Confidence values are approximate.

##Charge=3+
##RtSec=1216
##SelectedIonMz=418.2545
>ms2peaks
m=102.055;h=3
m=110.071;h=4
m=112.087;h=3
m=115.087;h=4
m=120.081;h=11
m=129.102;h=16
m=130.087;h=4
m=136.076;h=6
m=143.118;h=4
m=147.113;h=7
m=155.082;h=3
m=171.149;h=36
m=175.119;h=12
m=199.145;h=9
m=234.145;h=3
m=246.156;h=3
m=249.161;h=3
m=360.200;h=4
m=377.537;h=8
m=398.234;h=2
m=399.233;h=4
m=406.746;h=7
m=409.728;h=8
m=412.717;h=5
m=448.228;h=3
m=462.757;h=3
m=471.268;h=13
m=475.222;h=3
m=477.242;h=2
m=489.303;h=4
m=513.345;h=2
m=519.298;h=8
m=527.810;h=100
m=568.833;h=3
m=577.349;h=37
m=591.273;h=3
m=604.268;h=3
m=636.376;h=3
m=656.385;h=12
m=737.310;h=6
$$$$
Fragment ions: 175.119 is y1 +R | 246.156 is y2 +A | 360.200 is y3 +N | 656.385 is y6 +PAK | 406.746 is y7 2+ +R | 471.268 is y8 2+ +E | 527.810 is y9 2+ +I | 577.349 is y10 2+ +V | 199.145 is b2 +VV | 398.234 is y7-NH3 2+ | 462.757 is y8-NH3 2+ | 519.298 is y9-NH3 2+ | 568.833 is y10-NH3 2+ | 171.149 is a2 | 399.233 is internal IER | 102.055 is immonium E | 112.087 is immonium R-NH3
Likeliest peptide: VVIERPAKNAR (high)
Modifications: none; Molecular formula: C54H97N19O15; Observed mass: 1251.742 Da

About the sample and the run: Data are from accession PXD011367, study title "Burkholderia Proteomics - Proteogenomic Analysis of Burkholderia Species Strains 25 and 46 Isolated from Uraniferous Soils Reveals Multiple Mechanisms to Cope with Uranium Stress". This one is from Burkholderia sp. H5.7(2011). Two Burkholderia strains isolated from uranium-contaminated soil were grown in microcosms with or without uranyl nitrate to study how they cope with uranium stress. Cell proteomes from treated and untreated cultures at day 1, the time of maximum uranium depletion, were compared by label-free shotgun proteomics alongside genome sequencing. Experimental condition: strain: SRS-46; genome: SAMN08567954; material: cells; treatment: uranyl nitrate; dose: 1000 µM uranium; time: 1 day; medium: 4 M medium with 0.04% yeast extract. Digestion: trypsin. Analysis was carried out on Q Exactive.